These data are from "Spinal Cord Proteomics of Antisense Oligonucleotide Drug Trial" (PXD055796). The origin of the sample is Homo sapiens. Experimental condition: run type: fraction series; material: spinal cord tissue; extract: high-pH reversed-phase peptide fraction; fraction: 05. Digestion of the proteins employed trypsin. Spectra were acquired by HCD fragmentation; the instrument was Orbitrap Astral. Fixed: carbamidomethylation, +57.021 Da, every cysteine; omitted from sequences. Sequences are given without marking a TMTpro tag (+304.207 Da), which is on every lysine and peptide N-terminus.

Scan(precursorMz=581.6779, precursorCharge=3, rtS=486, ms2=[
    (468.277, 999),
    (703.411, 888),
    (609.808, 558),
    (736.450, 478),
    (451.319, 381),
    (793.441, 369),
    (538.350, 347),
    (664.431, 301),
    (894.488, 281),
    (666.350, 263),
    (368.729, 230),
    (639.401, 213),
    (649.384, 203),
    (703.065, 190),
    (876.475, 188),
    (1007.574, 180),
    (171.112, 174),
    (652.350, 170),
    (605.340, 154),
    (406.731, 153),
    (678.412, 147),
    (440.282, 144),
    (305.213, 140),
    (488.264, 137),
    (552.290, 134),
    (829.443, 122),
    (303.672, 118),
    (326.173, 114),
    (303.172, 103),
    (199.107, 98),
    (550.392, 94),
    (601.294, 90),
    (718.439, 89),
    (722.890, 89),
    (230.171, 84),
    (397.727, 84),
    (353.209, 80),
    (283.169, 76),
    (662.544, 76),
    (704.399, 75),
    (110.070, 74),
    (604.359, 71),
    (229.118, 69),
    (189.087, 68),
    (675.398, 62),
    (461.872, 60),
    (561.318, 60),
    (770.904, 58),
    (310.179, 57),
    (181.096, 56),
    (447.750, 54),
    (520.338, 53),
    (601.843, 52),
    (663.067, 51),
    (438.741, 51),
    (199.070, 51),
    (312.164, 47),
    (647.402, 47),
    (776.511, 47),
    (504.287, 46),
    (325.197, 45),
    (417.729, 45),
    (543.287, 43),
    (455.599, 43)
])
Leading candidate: YPIDTLPTSK
Confidence in the match: high, 99%
Competing matches: none in contention
Mods: only the fixed ones
Formula: C68[13C]14H133N13[15N]4O23
Precursor error: +0.4 ppm
Share of listed intensity explained: 48%
Neutral mass: 1742.012 Da
Residues whose order the peaks leave open: P2-I3
Peak annotations: 468.277 is b1; 736.450 is y4; 451.319 is y1; 793.441 is b4; 538.350 is y2; 894.488 is b5; 368.729 is y4 2+; 639.401 is y3; 876.475 is b5-H2O; 1007.574 is b6; 171.112 is int PT-CO; 678.412 is b3; 440.282 is a1; 305.213 is tag ion; 326.173 is int PID; 199.107 is int PT; 718.439 is y4-H2O; 229.118 is int ID; 189.087 is int TS; 181.096 is int PT-H2O; 520.338 is y2-H2O